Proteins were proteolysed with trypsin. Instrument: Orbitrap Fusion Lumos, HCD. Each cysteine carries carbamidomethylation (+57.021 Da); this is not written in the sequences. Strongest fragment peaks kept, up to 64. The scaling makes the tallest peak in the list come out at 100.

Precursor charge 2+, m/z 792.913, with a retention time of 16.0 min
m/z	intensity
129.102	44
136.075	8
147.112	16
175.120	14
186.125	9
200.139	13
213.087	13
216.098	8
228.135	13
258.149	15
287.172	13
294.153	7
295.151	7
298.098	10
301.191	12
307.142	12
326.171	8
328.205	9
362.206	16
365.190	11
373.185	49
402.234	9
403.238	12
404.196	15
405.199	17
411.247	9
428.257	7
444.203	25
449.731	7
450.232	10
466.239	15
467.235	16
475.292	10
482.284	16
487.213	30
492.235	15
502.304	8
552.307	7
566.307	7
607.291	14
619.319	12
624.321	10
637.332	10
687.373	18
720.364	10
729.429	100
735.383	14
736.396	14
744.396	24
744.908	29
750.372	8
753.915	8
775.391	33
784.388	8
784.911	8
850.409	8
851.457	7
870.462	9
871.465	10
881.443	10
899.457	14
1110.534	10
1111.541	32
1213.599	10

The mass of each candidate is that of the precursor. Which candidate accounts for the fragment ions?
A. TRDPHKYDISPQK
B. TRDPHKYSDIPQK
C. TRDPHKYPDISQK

It is C, TRDPHKYPDISQK. Matched b and y ion counts: 7 for A, 7 for B and 9 for C.

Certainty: 99%
Assigned peaks: {"129.102": "y1-H2O", "136.075": "Y immonium", "147.112": "y1", "258.149": "y2-NH3", "362.206": "y3", "373.185": "b3", "449.731": "b7^2", "475.292": "y4", "607.291": "b5", "687.373": "y6", "735.383": "b6", "784.388": "precursor-NH3^2", "881.443": "b7-NH3", "1110.534": "b9"}